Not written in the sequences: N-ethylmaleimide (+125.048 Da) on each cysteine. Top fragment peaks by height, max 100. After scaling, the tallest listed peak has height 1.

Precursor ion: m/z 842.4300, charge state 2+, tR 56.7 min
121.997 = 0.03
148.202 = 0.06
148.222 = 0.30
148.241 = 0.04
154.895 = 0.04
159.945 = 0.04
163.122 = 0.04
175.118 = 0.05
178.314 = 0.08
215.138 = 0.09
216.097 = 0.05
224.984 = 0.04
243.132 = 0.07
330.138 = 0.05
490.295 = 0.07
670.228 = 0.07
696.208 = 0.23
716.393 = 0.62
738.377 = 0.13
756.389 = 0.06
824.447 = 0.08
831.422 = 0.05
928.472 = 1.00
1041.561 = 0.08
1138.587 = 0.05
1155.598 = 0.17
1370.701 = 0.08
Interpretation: ELASQNLPDPETITR (0.99)
Formula: C71H118N20O27
Monoisotopic mass: 1682.8475 Da
Error: -1.2 ppm
Share of listed intensity explained: 72%
Residues the ladder does not order: E1-L2, S4-Q5, P10-E11, T12-T14
Peaks accounted for: {"175.118": "y1", "215.138": "a2", "216.097": "int(SQ)", "243.132": "b2", "330.138": "int(SQN)", "490.295": "y4", "716.393": "y6", "738.377": "b7-H2O", "756.389": "b7", "831.422": "y7", "928.472": "y8", "1041.561": "y9", "1138.587": "y10-NH3", "1155.598": "y10", "1370.701": "y12"}

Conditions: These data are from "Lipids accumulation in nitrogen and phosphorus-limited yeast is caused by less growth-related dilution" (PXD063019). Organisms in this study: Yarrowia lipolytica and Rhodotorula toruloides. Sample details: strain: IFO0880; material: cells; method: label-free data-dependent acquisition, Orbitrap Fusion Lumos. The protease here was trypsin. Fragmented by HCD.